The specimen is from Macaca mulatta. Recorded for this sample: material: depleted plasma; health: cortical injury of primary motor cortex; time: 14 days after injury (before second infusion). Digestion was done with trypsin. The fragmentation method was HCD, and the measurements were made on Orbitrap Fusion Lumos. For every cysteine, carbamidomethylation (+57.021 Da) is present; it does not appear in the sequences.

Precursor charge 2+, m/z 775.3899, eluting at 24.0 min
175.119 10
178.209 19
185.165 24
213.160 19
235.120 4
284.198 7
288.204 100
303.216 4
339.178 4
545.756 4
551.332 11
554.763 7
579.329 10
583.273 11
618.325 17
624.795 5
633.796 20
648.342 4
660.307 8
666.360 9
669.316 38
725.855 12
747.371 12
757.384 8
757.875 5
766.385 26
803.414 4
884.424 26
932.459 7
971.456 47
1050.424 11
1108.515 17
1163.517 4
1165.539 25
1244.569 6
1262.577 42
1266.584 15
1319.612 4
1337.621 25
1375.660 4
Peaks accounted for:
| m/z | ion |
|---|---|
| 175.12 | y1 +R |
| 288.20 | y2 +L |
| 618.33 | y5 +SQD |
| 747.37 | y6 +E |
| 884.42 | y7 +H |
| 971.46 | y8 +S |
| 1108.52 | y9 +H |
| 554.76 | y9++ |
| 1165.54 | y10 +G |
| 583.27 | y10++ |
| 1266.58 | y11 +T |
| 633.80 | y11++ |
| 1337.62 | y12 +A |
| 669.32 | y12++ |
| 725.86 | y13++ +I |
| 213.16 | b2 +VI |
| 284.20 | b3 +A |
| 579.33 | b6 +TGH |
| 666.36 | b7 +S |
| 803.41 | b8 +H |
| 932.46 | b9 +E |
| 1262.58 | b12 +SQD |
| 1375.66 | b13 +L |
| 545.76 | y9-H2O++ |
| 624.80 | y11-H2O++ |
| 1319.61 | y12-H2O |
| 660.31 | y12-H2O++ |
| 648.34 | b7-H2O |
| 1244.57 | b12-H2O |
| 185.17 | a2 |
| 551.33 | a6 |
| 766.39 | precursor-H2O++ |
Candidate: VIATGHSHESQDLR [0.99]
Formula: C64H104N22O23
Monoisotopic mass: 1548.7645 Da
Precursor mass error: +0.5 ppm
Matched intensity: 91%
Cleavages seen: 11 of 13
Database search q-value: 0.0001